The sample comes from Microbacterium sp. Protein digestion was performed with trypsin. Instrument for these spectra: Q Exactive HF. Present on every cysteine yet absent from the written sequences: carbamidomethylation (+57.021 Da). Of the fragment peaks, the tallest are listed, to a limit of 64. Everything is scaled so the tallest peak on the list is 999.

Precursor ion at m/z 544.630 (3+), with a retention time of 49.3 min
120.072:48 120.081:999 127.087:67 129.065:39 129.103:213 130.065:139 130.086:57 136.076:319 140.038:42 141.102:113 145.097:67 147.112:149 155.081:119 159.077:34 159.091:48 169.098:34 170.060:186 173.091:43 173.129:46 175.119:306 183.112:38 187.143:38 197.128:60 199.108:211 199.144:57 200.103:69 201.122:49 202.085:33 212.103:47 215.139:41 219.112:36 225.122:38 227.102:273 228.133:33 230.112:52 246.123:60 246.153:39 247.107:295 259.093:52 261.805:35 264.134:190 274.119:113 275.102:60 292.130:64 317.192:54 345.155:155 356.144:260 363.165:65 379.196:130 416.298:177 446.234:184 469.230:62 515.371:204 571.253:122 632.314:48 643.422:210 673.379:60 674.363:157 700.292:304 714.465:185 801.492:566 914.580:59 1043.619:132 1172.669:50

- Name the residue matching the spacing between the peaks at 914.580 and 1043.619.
  The spacing comes out at 129.039. That corresponds to glutamate (E), residue mass 129.043.

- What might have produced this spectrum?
  QYAPEEISAQVLRK, probability 99%

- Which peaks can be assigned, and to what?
  147.112 -> y1 | 416.298 -> y3 | 515.371 -> y4 | 643.422 -> y5 | 714.465 -> y6 | 801.492 -> y7 | 914.580 -> y8 | 1043.619 -> y9 | 1172.669 -> y10 | 292.130 -> b2 | 363.165 -> b3 | 129.103 -> y1-H2O | 130.086 -> y1-NH3 | 274.119 -> b2-H2O | 275.102 -> b2-NH3 | 345.155 -> b3-H2O | 571.253 -> b5-H2O | 700.292 -> b6-H2O | 264.134 -> a2 | 356.144 -> int PEE | 469.230 -> int PEEI | 136.076 -> imm(Y)

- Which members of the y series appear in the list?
  y1, y3, y4, y5, y6, y7, y8, y9 and y10.